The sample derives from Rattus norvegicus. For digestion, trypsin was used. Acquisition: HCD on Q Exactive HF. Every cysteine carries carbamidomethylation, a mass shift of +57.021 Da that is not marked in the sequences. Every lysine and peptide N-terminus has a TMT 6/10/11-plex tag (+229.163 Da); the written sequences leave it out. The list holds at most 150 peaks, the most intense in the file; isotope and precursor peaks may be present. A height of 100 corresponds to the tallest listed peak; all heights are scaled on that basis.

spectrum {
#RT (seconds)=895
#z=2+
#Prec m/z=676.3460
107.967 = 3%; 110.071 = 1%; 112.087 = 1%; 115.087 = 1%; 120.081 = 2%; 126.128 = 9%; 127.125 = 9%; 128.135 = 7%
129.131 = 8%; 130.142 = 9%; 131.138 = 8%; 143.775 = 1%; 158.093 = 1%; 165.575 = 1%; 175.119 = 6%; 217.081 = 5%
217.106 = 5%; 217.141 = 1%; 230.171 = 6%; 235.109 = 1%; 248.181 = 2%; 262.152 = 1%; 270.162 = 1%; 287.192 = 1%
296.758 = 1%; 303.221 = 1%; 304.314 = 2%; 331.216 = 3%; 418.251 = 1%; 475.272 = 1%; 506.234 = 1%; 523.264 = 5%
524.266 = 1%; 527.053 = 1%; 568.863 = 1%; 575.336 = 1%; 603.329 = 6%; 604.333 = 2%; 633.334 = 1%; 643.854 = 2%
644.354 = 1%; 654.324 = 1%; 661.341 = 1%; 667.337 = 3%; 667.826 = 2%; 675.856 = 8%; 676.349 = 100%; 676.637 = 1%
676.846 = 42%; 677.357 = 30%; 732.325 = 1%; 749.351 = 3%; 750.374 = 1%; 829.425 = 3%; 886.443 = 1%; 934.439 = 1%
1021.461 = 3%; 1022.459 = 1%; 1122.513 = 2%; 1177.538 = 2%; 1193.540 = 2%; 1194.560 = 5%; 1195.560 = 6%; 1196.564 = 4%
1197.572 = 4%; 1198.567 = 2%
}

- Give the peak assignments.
  imm(R-NH3) at 112.087, imm(F) at 120.081, reporter ion at 126.128, reporter ion at 127.125, reporter ion at 128.135, reporter ion at 129.131, reporter ion at 130.142, reporter ion at 131.138, y1-NH3+ at 158.093, y1+ at 175.119, intact tag at 230.171, int SF at 235.109, a1+ at 303.221, b1+ at 331.216, b2+ at 418.251, b3+ at 475.272, y5-NH3+ at 506.234, y5+ at 523.264, y5+ isotope at 524.266, a4+ at 575.336, b4+ at 603.329, b4+ isotope at 604.333, parent-H2O++ at 667.337, parent-NH3++ at 667.826, y7-NH3+ at 732.325, y7+ at 749.351, b6+ at 829.425, b7+ at 886.443, y9+ at 934.439, y10+ at 1021.461, y10+ isotope at 1022.459

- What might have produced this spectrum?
  TSGQPEGGSFR, probability 99%